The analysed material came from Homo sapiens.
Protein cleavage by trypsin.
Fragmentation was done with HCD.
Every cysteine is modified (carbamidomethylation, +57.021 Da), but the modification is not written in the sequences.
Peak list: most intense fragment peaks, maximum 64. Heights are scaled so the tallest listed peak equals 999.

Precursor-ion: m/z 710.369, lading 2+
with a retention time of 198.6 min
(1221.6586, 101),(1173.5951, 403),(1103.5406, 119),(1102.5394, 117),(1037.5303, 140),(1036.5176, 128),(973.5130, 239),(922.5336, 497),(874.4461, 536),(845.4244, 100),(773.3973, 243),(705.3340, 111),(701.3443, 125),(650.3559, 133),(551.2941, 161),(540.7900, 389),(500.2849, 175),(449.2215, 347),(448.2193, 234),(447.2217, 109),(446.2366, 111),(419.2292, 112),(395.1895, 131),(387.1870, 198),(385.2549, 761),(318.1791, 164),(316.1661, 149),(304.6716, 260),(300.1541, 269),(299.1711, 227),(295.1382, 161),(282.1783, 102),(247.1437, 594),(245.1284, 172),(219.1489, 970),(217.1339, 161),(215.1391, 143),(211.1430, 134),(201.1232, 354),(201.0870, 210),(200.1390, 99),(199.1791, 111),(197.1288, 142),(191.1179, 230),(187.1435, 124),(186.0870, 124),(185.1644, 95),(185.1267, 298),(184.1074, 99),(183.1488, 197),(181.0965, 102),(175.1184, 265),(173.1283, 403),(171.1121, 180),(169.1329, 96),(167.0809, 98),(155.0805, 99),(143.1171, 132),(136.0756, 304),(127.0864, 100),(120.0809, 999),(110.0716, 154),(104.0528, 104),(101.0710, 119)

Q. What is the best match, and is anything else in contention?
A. FVAEVTCLDPLR, 99%

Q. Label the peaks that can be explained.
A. {"120.0809": "immonium F", "175.1184": "y1", "219.1489": "a2", "247.1437": "b2", "300.1541": "int(VAE)", "318.1791": "b3", "385.2549": "y3", "419.2292": "a4", "447.2217": "b4", "500.2849": "y4", "773.3973": "y6", "874.4461": "y7", "973.5130": "y8", "1102.5394": "y9", "1103.5406": "y9 M+1", "1173.5951": "y10"}

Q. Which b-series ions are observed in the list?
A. b2, b3 and b4.

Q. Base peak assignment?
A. m/z 120.0809 is due to immonium F, that is, the immonium ion of phenylalanine.

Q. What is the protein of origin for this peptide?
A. Kelch-like protein 6 (KLHL6, Q8WZ60), residues 333 to 344.

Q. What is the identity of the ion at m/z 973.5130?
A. The ion at m/z 973.5130 is y8, corresponding to the last 8 residues (VTCLDPLR), charge 1+.